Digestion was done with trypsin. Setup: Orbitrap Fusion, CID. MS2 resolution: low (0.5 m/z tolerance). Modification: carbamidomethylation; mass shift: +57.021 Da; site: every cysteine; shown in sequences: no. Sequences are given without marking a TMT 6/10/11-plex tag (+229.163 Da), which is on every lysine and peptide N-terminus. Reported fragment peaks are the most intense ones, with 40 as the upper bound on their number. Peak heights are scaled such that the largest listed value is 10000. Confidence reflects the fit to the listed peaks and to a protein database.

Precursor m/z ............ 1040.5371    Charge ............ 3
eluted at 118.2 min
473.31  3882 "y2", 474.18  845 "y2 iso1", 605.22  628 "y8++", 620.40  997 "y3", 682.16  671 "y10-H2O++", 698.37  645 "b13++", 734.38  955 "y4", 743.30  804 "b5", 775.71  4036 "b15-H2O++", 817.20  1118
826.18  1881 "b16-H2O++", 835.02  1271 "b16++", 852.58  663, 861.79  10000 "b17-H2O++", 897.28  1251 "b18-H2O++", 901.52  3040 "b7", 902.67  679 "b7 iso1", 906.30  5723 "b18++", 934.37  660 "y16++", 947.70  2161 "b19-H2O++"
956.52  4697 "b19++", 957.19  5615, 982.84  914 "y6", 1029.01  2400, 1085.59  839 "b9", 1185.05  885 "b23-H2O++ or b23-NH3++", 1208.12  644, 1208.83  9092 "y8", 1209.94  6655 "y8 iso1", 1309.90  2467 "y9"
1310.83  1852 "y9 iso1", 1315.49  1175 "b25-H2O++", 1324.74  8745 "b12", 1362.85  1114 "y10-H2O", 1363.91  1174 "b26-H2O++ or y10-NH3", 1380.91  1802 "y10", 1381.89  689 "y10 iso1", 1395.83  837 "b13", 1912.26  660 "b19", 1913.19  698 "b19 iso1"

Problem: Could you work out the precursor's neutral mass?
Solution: Take the m/z, subtract 1.00728, multiply what remains by 3, and you get 3118.589 Da.

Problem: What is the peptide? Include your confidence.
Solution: EESPAGTPSPAAATATAATPETFNFPK, probability 99%